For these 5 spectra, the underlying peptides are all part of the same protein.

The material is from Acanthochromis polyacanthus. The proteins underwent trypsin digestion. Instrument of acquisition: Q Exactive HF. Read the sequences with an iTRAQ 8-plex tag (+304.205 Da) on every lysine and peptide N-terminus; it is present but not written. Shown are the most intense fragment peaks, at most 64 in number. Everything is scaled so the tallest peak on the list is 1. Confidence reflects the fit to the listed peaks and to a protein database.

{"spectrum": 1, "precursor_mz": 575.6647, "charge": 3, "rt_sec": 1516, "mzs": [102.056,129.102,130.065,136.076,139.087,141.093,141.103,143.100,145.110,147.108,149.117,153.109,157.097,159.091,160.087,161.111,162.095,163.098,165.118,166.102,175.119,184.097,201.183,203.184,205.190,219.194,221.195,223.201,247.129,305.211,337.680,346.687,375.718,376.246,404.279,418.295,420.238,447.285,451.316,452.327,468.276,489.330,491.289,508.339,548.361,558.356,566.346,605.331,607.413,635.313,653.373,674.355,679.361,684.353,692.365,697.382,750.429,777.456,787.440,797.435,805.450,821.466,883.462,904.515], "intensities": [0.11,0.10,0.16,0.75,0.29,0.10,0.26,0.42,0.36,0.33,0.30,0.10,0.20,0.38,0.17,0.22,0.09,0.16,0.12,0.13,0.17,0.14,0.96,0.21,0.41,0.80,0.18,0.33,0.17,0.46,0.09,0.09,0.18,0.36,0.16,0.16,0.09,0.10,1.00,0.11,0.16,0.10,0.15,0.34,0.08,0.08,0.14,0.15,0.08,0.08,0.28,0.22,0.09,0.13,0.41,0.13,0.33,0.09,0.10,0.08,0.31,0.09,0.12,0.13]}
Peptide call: WNSLVAPSDK
Confidence in the match: very strong
Runners-up: none
Labelled peaks:
- 159.09: immonium W
- 305.21: intact tag
- 375.72: y4^2
- 451.32: y1
- 491.29: b1
- 566.35: y2
- 605.33: b2
- 653.37: y3
- 674.36: b3-H2O
- 692.37: b3
- 750.43: y4
- 777.46: a4
- 787.44: b4-H2O
- 805.45: b4
- 821.47: y5
- 904.52: b5

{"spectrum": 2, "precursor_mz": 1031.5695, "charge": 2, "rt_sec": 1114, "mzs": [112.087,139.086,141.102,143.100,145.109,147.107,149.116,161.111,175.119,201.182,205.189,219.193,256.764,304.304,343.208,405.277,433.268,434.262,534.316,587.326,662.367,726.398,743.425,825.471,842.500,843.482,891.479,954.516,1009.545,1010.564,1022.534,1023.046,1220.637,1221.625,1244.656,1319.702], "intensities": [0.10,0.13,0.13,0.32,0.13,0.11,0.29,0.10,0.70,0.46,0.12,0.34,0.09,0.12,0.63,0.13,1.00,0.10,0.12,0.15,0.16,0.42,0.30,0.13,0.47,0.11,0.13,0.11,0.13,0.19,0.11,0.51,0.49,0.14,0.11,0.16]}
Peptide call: QTQTQTVEVPFRPAR
Confidence in the match: very strong
Runners-up: none
Labelled peaks:
- 112.09: immonium R-NH3
- 175.12: y1
- 343.21: y3
- 405.28: a1
- 433.27: b1
- 534.32: b2
- 662.37: b3
- 726.40: y6-NH3
- 743.43: y6
- 825.47: y7-NH3
- 842.50: y7
- 891.48: b5
- 954.52: y8-NH3
- 1023.05: precursor-NH3^2
- 1220.64: b8
- 1319.70: b9

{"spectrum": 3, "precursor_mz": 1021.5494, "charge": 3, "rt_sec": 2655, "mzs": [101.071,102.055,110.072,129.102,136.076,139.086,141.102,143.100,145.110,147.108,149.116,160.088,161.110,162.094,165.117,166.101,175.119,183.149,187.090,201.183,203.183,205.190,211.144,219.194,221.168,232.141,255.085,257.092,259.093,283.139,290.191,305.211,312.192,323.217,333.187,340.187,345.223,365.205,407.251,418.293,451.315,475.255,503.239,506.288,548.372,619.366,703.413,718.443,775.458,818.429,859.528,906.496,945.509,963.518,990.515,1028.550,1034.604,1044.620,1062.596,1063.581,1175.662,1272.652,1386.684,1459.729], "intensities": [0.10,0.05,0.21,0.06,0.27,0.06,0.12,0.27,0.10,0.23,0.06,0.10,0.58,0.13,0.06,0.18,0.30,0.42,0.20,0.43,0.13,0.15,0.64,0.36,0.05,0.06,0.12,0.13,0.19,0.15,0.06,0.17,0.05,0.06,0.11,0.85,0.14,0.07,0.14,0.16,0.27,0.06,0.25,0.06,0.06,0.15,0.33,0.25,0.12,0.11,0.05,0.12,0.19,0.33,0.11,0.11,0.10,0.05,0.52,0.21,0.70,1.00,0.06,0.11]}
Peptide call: SNLVGMGVIPLEYLPGQTADSLGLTGR
Confidence in the match: very strong
Runners-up: none
Labelled peaks:
- 101.07: immonium Q
- 102.06: immonium E
- 136.08: immonium Y
- 175.12: y1
- 232.14: y2
- 283.14: int. PGQ
- 305.21: intact tag
- 333.19: y3
- 340.19: int. PLE
- 506.29: b2
- 619.37: b3
- 703.41: y7
- 718.44: b4
- 775.46: b5
- 818.43: y8
- 906.50: b6
- 945.51: b7-H2O
- 963.52: b7
- 990.52: y10
- 1062.60: b8
- 1175.66: b9
- 1272.65: y13

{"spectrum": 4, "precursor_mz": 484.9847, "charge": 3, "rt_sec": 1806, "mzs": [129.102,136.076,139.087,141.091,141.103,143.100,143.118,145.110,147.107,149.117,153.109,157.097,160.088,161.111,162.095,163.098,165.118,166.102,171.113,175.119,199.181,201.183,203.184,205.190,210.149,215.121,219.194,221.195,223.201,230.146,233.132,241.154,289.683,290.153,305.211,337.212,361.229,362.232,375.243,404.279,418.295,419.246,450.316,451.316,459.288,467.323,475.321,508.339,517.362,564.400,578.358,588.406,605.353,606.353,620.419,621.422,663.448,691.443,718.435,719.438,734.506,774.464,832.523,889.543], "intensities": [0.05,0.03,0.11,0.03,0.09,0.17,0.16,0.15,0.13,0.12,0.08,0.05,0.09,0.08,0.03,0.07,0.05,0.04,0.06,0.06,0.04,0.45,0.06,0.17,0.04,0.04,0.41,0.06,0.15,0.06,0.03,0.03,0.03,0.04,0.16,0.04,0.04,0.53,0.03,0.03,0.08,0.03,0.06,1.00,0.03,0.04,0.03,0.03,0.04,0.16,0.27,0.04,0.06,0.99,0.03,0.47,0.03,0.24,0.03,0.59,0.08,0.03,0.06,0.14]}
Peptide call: GPFLLGIK
Confidence in the match: very strong
Runners-up: none
Labelled peaks:
- 143.12: int. LG-CO
- 171.11: int. LG
- 305.21: intact tag
- 362.23: b1
- 451.32: y1
- 459.29: b2
- 564.40: y2
- 578.36: a3
- 606.35: b3
- 621.42: y3
- 691.44: a4
- 719.44: b4
- 734.51: y4
- 832.52: b5
- 889.54: b6

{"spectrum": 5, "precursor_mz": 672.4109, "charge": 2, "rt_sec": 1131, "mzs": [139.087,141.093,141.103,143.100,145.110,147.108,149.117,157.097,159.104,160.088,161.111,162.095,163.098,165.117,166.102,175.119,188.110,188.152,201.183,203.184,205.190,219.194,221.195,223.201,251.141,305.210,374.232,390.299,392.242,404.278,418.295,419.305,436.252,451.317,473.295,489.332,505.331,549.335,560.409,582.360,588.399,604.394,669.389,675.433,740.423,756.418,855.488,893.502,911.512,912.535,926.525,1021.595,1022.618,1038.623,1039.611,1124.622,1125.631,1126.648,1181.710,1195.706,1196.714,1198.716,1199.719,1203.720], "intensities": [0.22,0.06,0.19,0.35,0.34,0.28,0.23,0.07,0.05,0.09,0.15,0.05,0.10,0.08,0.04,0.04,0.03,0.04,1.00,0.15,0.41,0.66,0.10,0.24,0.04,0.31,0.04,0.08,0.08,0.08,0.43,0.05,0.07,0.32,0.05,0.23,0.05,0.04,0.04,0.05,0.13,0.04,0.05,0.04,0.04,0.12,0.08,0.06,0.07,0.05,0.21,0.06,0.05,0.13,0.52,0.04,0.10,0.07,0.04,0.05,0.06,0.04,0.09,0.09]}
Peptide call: IAVSSMK
Confidence in the match: very strong
Runners-up: none
Labelled peaks:
- 305.21: intact tag
- 390.30: a1
- 418.30: b1
- 451.32: y1
- 489.33: b2
- 560.41: a3
- 582.36: y2
- 588.40: b3
- 669.39: y3
- 675.43: b4
- 756.42: y4
- 855.49: y5
- 893.50: b6
- 926.53: y6

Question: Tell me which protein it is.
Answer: Cytoplasmic aconitate hydratase (A0A3Q1G6C3).

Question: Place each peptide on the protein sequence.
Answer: QTQTQTVEVPFRPAR (72-86), IAVSSMK (384-390), WNSLVAPSDK (627-636), GPFLLGIK (790-797), SNLVGMGVIPLEYLPGQTADSLGLTGR (810-836).

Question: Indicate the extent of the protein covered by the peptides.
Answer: Coverage = 67/894 residues = 7%.